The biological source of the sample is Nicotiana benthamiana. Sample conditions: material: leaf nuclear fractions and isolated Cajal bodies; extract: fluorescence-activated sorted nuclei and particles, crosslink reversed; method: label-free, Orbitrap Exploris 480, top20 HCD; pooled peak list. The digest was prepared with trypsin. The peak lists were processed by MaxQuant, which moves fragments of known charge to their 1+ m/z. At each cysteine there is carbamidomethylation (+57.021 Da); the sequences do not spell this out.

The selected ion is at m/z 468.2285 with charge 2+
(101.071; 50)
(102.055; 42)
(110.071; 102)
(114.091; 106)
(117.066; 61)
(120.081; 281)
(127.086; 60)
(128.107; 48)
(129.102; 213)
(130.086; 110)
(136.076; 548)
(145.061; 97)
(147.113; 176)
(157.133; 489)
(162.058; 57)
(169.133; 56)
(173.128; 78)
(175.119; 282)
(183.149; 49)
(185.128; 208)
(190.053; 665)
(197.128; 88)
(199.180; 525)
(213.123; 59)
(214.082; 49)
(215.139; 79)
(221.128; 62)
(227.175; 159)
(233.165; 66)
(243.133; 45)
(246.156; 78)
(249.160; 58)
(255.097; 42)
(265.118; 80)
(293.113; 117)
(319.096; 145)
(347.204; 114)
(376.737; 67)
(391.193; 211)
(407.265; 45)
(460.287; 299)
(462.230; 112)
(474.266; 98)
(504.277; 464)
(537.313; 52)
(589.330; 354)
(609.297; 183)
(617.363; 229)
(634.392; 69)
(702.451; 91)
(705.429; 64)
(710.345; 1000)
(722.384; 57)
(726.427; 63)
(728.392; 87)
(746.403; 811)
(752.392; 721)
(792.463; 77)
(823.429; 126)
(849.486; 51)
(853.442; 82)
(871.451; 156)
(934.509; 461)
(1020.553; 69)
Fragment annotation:
- y1, 175.12
- y3, 391.19
- y4, 504.28
- y5, 617.36
- y6, 746.40
- b1, 190.05
- b2, 319.10
- y6-H2O, 728.39
- b2-CH4SO, 255.10
- a1, 162.06
- imm E, 102.06
Suggested sequence: [Acetyl]-M[Oxidation]EIISER
Chance of being right: 99%
Bonds covered: 5 of 6 | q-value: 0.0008 | Precursor neutral mass: 934.442 Da | Residues whose order the peaks leave open: S5-E6